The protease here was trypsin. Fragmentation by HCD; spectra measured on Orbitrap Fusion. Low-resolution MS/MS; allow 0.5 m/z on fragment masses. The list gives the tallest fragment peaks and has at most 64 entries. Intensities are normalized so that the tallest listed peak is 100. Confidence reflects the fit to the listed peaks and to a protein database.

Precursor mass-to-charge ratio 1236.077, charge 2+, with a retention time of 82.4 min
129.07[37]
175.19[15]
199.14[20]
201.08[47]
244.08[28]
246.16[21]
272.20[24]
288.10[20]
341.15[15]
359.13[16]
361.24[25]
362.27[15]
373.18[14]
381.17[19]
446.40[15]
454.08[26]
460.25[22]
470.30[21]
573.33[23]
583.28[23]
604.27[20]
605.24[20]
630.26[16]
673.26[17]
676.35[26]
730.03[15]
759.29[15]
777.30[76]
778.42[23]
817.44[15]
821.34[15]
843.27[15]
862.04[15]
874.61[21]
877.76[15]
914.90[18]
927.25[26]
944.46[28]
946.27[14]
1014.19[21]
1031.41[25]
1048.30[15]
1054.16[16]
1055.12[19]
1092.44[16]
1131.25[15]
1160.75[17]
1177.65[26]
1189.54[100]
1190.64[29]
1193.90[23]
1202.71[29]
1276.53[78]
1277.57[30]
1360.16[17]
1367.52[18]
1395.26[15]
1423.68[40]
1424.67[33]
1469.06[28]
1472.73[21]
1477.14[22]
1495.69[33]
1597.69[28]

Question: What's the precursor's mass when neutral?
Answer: Subtract 1.00728 from the m/z and multiply the result by 2: 2470.139 Da.

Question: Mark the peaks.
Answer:
- y11, 1189.54
- y12, 1276.53
- y7, 777.30
- b2, 201.08
- y13, 1423.68
- y1-18, 129.07
- y13 isotope, 1424.67
- y12 isotope, 1277.57
- y11 isotope, 1190.64
- a3, 244.08
- y15, 1597.69
- y6, 676.35
- y3, 361.24
- b11-17, 1031.41
- b3, 272.20
- y7 isotope, 778.42
- a6, 573.33
- b6-18, 583.28
- y4, 460.25
- y2, 246.16
- b5-18, 470.30
- y10, 1092.44
- b11, 1048.30
- y7-18, 759.29
- a4, 373.18

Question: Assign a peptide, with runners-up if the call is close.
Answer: TVAESLGDTCAFSPTDVTSEVDVK - high

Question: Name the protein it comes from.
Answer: 3-hydroxyacyl-CoA dehydrogenase type-2 (hsd17b10.L, Q6DCM8), residues 48 to 71; number of other genes with the same peptide: 1.

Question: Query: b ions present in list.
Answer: b2, b3 and b11.

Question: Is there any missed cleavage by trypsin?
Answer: Missed sites: 0.

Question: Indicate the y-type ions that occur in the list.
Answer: y2, y3, y4, y6, y7, y10, y11, y12, y13 and y15.